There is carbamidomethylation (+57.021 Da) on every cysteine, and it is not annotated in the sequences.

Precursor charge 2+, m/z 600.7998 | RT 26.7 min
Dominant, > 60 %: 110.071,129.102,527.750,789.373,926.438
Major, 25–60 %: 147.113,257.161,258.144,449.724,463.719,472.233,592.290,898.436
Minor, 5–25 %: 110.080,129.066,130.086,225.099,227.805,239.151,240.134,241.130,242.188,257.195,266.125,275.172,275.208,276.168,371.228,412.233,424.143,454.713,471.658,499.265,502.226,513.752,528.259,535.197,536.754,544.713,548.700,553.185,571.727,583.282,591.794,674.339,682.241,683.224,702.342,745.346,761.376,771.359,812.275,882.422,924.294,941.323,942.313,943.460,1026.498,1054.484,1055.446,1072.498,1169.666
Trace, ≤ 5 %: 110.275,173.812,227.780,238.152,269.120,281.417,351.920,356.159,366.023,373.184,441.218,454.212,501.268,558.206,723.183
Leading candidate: TRDEVTSHQK (prob. 0.99)
Modifications: none
Formula: C48H81N17O19
Theoretical neutral mass: 1199.5895 Da
Bonds covered: 7 of 9
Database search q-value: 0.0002
Protein: CAP-Gly domain-containing linker protein 1 (Clip1, Q922J3)
Protein positions: 1142-1151
Neutral mass: 1199.585 Da
Annotated peaks:
110.071: H immonium
129.102: y1-H2O
130.086: y1-NH3
147.113: y1
225.099: internal-SH
241.130: b2-NH3
257.161: y2-H2O
258.144: y2-NH3
266.125: internal-HQ
275.172: y2
356.159: b3-NH3
373.184: b3
412.233: y3
454.713: b8-H2O++
463.719: b8++
472.233: y8++
499.265: y4
502.226: b4
527.750: b9++
583.282: b5-H2O
591.794: prec-H2O++
592.290: prec-NH3++
702.342: b6
761.376: a7
771.359: b7-H2O
789.373: b7
898.436: a8
926.438: b8
943.460: y8
1026.498: a9
1054.484: b9

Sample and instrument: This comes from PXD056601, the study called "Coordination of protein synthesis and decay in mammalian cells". Biological source: Mus musculus. Protease: trypsin. The instrument was Orbitrap Exploris 480, and the fragmentation method was HCD.